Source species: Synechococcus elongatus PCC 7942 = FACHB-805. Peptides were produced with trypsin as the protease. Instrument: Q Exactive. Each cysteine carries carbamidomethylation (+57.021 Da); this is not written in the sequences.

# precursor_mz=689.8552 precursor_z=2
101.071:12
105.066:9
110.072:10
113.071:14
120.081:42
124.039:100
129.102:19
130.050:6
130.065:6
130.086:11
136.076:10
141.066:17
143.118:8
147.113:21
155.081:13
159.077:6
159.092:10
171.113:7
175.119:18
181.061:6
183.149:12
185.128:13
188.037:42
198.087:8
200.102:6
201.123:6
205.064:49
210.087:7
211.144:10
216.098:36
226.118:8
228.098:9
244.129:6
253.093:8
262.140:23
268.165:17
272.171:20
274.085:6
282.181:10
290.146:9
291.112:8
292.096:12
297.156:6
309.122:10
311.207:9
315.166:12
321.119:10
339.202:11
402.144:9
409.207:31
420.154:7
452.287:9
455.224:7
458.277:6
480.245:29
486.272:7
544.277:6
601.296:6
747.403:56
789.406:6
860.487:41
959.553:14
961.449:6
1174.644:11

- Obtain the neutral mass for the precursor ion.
  Neutral mass: 1377.696 Da; formula: (m/z − 1.00728) × 2.

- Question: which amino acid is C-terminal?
  Lysine, i.e. K.

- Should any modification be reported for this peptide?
  Reportable modification: yes; oxidation on M2.

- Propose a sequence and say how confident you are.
  GM[+15.9949]SQVLGPLAFDK
Estimated probability: 99%
Runners-up: none

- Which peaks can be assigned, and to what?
  Imm-Q: 101.07
Imm-F: 120.08
y1-H2O: 129.10
y1-NH3: 130.09
b2-CH4SO: 141.07
y1: 147.11
b2: 205.06
b3-CH4SO: 228.10
y2-H2O: 244.13
y2: 262.14
int LGP: 268.17
b3-H2O: 274.09
int PLA: 282.18
b3: 292.10
int SQV-H2O: 297.16
int SQV: 315.17
int GPLA: 339.20
b4-H2O: 402.14
y3: 409.21
b4: 420.15
b5-CH4SO: 455.22
y4: 480.25
int PLAFD: 544.28
y7: 747.40
y8: 860.49
y9: 959.55
y11: 1174.64